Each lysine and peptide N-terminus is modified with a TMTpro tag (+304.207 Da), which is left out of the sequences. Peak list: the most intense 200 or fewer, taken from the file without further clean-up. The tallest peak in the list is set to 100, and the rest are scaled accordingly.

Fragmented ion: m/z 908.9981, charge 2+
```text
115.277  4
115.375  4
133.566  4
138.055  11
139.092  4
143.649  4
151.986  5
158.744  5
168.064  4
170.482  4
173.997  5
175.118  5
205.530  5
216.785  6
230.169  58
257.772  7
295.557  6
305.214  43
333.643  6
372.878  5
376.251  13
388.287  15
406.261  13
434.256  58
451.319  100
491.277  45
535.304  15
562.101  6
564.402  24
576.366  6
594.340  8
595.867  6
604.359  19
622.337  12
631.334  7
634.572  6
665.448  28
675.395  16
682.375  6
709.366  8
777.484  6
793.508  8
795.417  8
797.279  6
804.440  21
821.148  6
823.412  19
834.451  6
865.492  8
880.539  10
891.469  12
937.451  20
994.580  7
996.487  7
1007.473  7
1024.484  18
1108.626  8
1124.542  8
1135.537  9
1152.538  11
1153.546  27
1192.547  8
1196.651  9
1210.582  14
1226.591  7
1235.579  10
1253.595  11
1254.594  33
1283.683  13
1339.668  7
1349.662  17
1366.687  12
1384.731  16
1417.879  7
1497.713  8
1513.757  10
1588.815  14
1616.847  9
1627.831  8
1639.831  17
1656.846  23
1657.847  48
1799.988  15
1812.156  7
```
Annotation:
451.319  y1 +K
564.402  y2 +L
665.448  y3 +T
793.508  y4 +Q
880.539  y5 +S
994.580  y6 +N
1108.626  y7 +N
434.256  b1 +E
535.304  b2 +T
622.337  b3 +S
709.366  b4 +S
823.412  b5 +N
937.451  b6 +N
1024.484  b7 +S
1152.538  b8 +Q
1253.595  b9 +T
1235.579  b9-H2O
406.261  a1
594.340  a3
795.417  a5
996.487  a7
1124.542  a8
305.214  intact tag
Best match: ETSSNNSQTLK
Assignment confidence: confident, 99%
Formula: C63[13C]14H131N17[15N]4O28
Theoretical neutral mass: 1815.9824 Da
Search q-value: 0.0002
Protein's organism: Mus musculus
Order not fixed by the main ion series: none

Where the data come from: Sample species: Mus musculus. Proteomic atlas of aging across eight mouse tissues (aorta, brain, heart, kidney, liver, lung, gastrocnemius muscle, abdominal skin) from male mice aged 6, 15, 24 and 30 months, with 4 biological replicates per age. Whole-tissue lysates and, for five tissues, a low-soluble protein-enriched fraction were analysed with TMT16plex labelling, so each multiplexed run combines all ages. Peptides were produced with trypsin as the protease. Measured on Orbitrap Fusion Lumos.